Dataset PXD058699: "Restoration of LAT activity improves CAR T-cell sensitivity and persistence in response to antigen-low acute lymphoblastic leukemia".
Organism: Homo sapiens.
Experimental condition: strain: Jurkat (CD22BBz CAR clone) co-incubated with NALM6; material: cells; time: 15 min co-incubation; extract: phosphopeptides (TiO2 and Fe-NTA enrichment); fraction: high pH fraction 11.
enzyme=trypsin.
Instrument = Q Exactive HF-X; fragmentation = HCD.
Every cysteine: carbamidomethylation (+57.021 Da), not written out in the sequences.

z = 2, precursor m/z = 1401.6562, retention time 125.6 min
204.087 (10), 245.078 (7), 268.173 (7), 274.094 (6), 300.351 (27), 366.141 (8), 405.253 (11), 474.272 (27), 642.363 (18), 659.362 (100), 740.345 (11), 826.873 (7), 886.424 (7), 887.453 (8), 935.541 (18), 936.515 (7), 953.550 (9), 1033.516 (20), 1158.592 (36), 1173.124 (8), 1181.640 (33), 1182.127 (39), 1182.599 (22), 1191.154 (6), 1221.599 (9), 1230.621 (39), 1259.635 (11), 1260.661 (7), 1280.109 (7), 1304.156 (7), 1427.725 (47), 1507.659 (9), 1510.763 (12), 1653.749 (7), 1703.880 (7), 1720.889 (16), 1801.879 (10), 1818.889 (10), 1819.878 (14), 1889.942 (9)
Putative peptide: DEPPPLS(+79.97)PAPLT(+79.97)PATPSSLDPFFSR(+6.02), 0.90
PTMs: phosphorylation on S7, phosphorylation on T12 and a heavy SILAC label on R25
Molecular formula: C115[13C]6H184N28O44P2
Error: +10.0 ppm
Bonds covered: 8 of 24
From protein: E3 ubiquitin-protein ligase HUWE1 (HUWE1, Q7Z6Z7)
Organism: Homo sapiens
Order not fixed by the main ion series: D1-E2, P3-P8, P10-T12, P13-A14, P16-D20, P21-F23, S24-R25
Explained peaks:
- y2, 268.17
- y5, 659.36
- y10, 1158.59
- y11, 1259.64
- y13, 1427.73
- y16, 1818.89
- y17, 1889.94
- b2, 245.08
- y14-H3PO4, 1510.76
- y16-H3PO4, 1720.89
- y16-NH3, 1801.88
- y23-H3PO4^2+, 1230.62
- b9-H3PO4, 886.42
- PPPL internal, 405.25
- y16 isotope, 1819.88